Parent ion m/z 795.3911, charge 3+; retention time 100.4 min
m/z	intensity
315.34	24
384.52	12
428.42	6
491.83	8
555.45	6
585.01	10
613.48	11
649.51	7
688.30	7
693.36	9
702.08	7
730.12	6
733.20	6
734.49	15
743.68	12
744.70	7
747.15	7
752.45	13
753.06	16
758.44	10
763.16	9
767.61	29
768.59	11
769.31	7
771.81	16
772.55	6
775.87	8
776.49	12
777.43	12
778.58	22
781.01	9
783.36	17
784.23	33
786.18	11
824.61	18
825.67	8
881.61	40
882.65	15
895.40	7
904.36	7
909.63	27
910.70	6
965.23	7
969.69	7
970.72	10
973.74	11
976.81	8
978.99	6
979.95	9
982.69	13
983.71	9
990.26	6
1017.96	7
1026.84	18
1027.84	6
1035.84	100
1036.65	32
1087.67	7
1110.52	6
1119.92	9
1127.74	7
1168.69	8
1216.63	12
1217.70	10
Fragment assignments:
ion	m/z
y3	315.34
y4	428.42
y6	613.48
y8	767.61
y8++	384.52
y9	824.61
y10	881.61
y11	982.69
y12	1168.69
y12++	585.01
y13++	649.51
y18++	904.36
b8	776.49
b11	1087.67
b12	1216.63
b13++	702.08
b14++	752.45
b15++	781.01
b20++	978.99
b21++	1035.84
b23++	1119.92
b8-H2O	758.44
b14-H2O++	743.68
y21++ or b21-H2O++	1026.84
y8 M+1	768.59
y9 M+1	825.67
y10 M+1	882.65
y11 M+1	983.71
b12 M+1	1217.70
Potential peptides:
1. C(pam)SATGSPTPTLEWTGGPGGQLPAK [65%]
Observed mass: 2383.151 Da

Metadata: Biological source: Homo sapiens. The sample: material: carotid atherosclerotic plaque tissue; clinical group: carotid atherosclerosis; method: SDS-PAGE in-gel tryptic digest, label-free LC-MS/MS; fraction: gel band 2. Proteins were subjected to digestion with trypsin. Fragmented using CID. Low-resolution MS/MS; allow 0.5 m/z on fragment masses.